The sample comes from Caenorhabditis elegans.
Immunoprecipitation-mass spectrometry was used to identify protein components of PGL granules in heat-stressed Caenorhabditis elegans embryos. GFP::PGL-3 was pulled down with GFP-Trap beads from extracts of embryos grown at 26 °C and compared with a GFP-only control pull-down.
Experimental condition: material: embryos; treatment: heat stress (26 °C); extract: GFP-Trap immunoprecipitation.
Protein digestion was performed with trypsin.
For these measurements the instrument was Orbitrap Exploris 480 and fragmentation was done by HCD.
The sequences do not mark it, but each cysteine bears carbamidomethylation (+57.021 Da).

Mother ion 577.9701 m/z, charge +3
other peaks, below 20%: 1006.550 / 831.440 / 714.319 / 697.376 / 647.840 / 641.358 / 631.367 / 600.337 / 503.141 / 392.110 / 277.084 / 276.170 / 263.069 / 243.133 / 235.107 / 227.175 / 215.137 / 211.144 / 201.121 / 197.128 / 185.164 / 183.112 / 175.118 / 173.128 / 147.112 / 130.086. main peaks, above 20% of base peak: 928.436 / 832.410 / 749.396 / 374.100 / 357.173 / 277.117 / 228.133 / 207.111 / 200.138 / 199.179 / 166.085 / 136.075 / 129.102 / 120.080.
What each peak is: 147.112: y1 +K, 631.367: y5, 1006.550: y8 +DFL, 641.358: y10^2+ +FK, 749.396: y12^2+ +SE, 235.107: b2 +AY, 129.102: y1-H2O, 130.086: y1-NH3, 207.111: a2, 357.173: int. LEN, 120.080: Imm-F, 136.075: Imm-Y
Proposed peptide: AYSEFKDFLENIKK
Confidence: 90%
Could also be: none close
Precursor error: +0.3 ppm
Bonds covered: 5 of 13
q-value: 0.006
From protein: Exocyst complex component 6 (sec-15, Q18286)
Position in protein: 212-225
Observed mass: 1730.888 Da